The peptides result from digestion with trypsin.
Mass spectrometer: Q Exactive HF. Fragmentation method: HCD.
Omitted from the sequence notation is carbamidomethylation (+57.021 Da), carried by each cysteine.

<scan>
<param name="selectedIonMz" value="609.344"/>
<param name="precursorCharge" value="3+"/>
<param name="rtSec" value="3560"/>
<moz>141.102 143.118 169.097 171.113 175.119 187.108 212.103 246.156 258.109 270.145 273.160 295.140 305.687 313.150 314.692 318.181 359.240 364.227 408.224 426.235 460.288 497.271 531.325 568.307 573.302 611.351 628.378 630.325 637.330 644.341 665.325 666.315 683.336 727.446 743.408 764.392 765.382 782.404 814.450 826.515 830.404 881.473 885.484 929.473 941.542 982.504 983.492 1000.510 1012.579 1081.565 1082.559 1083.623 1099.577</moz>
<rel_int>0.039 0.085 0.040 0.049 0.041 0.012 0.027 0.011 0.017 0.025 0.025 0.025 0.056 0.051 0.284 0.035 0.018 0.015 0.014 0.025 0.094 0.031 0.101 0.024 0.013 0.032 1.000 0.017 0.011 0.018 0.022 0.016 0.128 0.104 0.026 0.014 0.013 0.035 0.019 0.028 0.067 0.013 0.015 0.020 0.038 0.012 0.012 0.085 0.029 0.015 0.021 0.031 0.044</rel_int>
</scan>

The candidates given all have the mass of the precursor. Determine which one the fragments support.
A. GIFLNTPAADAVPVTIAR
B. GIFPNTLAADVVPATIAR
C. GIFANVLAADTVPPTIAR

B: GIFPNTLAADVVPATIAR.

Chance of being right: 99%
Explained peaks: 628.378 -> y6, 314.692 -> y6^2, 727.446 -> y7, 531.325 -> y5, 460.288 -> y4, 1000.510 -> b10, 143.118 -> a2, 305.687 -> y6-H2O^2, 313.150 -> internal PNT, 171.113 -> b2, 1099.577 -> b11, 175.119 -> y1, 169.097 -> internal PA, 141.102 -> internal PA-CO, 941.542 -> y9, 318.181 -> b3, 611.351 -> y6-NH3, 497.271 -> internal PNTLA, 1083.623 -> y11, 1012.579 -> y10, 826.515 -> y8, 212.103 -> internal PN, 743.408 -> b7, 295.140 -> internal PNT-H2O, 426.235 -> internal PNTL, 270.145 -> internal PAT, 568.307 -> internal PNTLAA, 1082.559 -> b11-NH3, 814.450 -> b8, 359.240 -> y3, 258.109 -> internal AAD, 630.325 -> b6, 1081.565 -> b11-H2O, 364.227 -> y7^2, 885.484 -> b9, 983.492 -> b10-NH3, 982.504 -> b10-H2O, 246.156 -> y2